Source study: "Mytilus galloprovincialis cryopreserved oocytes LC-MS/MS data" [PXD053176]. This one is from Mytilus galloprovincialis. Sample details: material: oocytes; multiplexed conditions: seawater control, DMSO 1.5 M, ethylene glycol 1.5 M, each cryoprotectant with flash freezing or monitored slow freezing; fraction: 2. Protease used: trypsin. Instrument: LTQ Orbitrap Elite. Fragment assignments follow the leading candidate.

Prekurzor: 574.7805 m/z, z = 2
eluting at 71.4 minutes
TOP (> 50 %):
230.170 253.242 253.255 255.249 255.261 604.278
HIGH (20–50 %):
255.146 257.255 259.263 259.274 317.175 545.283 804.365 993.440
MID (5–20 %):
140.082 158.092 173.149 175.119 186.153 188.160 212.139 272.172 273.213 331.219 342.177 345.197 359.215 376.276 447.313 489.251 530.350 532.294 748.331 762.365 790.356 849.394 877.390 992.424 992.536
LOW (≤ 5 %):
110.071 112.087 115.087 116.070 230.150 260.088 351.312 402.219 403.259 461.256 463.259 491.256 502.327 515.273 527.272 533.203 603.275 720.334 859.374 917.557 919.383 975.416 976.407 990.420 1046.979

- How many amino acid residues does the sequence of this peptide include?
  Residue count: 8.

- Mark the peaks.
  imm(R-NH3) = 112.09; y(1)-NH3 = 158.09; y(1) = 175.12; intact tag = 230.17; y(2)-NH3 = 255.15; int. GSD = 260.09; y(2) = 272.17; y(3)-NH3 = 342.18; b(1) = 345.20; b(2) = 402.22; a(3) = 461.26; b(3) = 489.25; y(4)-H2O = 527.27; y(4) = 545.28; b(4) = 604.28; a(5) = 762.37; b(5) = 790.36; y(7) = 804.37; a(6) = 849.39; b(6)-H2O = 859.37; b(6) = 877.39

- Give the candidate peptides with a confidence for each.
  [TMT6plex]-DGSDWSPR
Certainty: very strong, 99%

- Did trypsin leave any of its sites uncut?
  Zero.

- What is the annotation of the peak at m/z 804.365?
  mz=804.365; ion=y(7); description=the last 7 residues (GSDWSPR), charge 1+

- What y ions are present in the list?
  y1, y2, y4 and y7.